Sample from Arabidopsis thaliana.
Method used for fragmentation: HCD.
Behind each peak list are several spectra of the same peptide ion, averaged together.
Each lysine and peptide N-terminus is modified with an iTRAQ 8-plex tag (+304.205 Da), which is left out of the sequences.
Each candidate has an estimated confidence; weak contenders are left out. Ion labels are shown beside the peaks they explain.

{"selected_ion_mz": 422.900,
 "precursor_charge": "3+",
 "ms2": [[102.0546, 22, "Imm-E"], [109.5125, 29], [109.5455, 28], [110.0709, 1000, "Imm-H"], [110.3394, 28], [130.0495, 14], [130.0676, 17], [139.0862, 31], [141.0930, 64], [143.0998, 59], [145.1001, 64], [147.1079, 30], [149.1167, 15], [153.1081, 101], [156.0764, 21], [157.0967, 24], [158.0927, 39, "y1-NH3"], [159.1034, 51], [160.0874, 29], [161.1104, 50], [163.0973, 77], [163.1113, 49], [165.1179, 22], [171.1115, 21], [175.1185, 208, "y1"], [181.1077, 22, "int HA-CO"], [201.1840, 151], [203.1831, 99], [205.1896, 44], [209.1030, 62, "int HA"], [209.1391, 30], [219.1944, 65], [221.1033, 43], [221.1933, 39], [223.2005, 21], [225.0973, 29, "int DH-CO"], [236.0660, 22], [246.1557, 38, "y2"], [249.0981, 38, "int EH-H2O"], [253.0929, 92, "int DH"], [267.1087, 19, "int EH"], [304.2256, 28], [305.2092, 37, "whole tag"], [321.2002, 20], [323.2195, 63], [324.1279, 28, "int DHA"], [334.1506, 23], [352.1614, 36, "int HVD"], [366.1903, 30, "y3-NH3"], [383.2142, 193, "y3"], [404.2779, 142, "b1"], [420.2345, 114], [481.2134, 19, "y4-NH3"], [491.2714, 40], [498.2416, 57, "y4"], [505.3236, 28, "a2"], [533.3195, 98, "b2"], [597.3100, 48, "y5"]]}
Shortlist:
1. VEHVDHAR, probability 0.99
PTMs: only the fixed ones
Molecular formula: C47[13C]7H87N18[15N]O16
Calculated monoisotopic mass: 1265.6783 Da
Cleavages seen: 7 of 7